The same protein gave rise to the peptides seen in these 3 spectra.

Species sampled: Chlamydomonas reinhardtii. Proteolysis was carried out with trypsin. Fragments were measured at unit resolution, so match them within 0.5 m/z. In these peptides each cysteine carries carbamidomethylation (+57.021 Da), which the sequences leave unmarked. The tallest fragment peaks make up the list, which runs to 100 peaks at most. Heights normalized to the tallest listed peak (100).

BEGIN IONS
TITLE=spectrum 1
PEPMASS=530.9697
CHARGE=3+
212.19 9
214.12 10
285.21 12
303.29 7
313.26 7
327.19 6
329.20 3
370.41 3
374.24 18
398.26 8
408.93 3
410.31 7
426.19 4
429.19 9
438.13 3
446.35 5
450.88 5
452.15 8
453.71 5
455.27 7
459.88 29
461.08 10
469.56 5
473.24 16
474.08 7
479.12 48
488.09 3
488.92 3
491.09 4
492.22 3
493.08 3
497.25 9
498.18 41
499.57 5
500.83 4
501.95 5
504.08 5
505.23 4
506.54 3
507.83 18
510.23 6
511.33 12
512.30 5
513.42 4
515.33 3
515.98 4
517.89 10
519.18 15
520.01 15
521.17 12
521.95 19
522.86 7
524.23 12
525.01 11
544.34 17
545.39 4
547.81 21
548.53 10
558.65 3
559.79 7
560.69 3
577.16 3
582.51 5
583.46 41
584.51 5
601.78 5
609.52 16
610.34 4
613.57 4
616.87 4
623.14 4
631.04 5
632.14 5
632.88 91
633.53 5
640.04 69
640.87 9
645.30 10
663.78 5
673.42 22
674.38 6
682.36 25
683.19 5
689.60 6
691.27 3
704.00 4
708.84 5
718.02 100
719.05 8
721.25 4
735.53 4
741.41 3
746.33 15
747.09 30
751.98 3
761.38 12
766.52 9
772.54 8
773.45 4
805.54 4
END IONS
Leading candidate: VGGVLAGHKVEAVAAGR
Probability: 99%
Peak assignments: 303.29 = y3 | 374.24 = y4 | 473.24 = y5 | 544.34 = y6 | 673.42 = y7 | 772.54 = y8 | 519.18 = y10^2 | 547.81 = y11^2 | 583.46 = y12^2 | 640.04 = y13^2 | 718.02 = y15^2 | 479.12 = y15^3 | 746.33 = y16^2 | 498.18 = y16^3 | 313.26 = b4 | 497.25 = b6 | 459.88 = b10^2 | 524.23 = b11^2 | 609.52 = b13^2 | 645.30 = b14^2 | 214.12 = b3 or y2-H2O | 285.21 = y3-H2O or a4 | 474.08 = y5+i | 545.39 = y6+i | 674.38 = y7+i | 773.45 = y8+i

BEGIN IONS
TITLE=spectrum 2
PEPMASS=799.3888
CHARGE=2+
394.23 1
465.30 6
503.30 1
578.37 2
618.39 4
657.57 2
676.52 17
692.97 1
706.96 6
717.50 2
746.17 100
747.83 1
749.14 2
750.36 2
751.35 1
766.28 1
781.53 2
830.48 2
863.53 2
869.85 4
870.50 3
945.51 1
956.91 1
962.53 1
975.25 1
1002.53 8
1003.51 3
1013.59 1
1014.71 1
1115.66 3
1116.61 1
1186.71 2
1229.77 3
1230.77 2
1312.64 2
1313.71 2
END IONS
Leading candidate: EPGQALGDLVDDNVR
Probability: 99%
Peak assignments: 503.30 = y4 | 618.39 = y5 | 717.50 = y6 | 1002.53 = y9 | 1115.66 = y10 | 465.30 = b5-H2O | 578.37 = b6-H2O | 863.53 = b9-H2O | 1003.51 = y9+i | 1116.61 = y10+i

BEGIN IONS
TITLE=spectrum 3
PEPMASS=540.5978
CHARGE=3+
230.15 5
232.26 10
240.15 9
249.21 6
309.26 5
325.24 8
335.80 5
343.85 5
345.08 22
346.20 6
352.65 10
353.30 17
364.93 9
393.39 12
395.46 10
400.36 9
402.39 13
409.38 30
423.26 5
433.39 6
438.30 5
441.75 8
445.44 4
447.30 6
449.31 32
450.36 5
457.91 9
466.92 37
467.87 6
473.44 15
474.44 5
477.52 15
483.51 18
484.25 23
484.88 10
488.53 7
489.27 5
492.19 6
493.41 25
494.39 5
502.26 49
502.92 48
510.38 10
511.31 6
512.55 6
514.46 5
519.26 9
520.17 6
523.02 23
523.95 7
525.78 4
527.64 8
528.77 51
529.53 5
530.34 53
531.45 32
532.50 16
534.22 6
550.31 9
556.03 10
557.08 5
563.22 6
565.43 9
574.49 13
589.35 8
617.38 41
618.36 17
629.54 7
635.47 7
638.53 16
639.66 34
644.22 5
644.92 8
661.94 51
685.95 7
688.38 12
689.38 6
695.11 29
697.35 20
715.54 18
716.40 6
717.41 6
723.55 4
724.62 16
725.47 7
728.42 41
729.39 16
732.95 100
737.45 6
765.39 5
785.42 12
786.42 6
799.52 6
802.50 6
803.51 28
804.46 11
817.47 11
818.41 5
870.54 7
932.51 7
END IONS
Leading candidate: GGGGHGSPPLDASGQLGR
Probability: 99%
Peak assignments: 232.26 = y2 | 473.44 = y4 | 530.34 = y5 | 617.38 = y6 | 688.38 = y7 | 803.51 = y8 | 402.39 = y8^2 | 556.03 = y11^2 | 423.26 = b6 | 510.38 = b7 | 352.65 = b9^2 | 817.47 = b10 | 409.38 = b10^2 | 932.51 = b11 | 466.92 = b11^2 | 502.26 = b12^2 | 574.49 = b14^2 | 638.53 = b15^2 | 695.11 = b16^2 | 785.42 = y8-H2O | 492.19 = b7-H2O | 589.35 = b8-H2O | 400.36 = b10-H2O^2 | 457.91 = b11-H2O^2 | 565.43 = b14-H2O^2 | 345.08 = y3 or y7^2 | 474.44 = y4+i | 618.36 = y6+i | 689.38 = y7+i | 804.46 = y8+i | 818.41 = b10+i

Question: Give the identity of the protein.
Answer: Sulfotransferase domain-containing protein (CHLRE_16g660390v5, A0A2K3CTH1).

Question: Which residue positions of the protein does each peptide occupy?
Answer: GGGGHGSPPLDASGQLGR (331-348), VGGVLAGHKVEAVAAGR (545-561), EPGQALGDLVDDNVR (591-605).

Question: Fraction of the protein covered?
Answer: 50 out of 1295 residues (4%).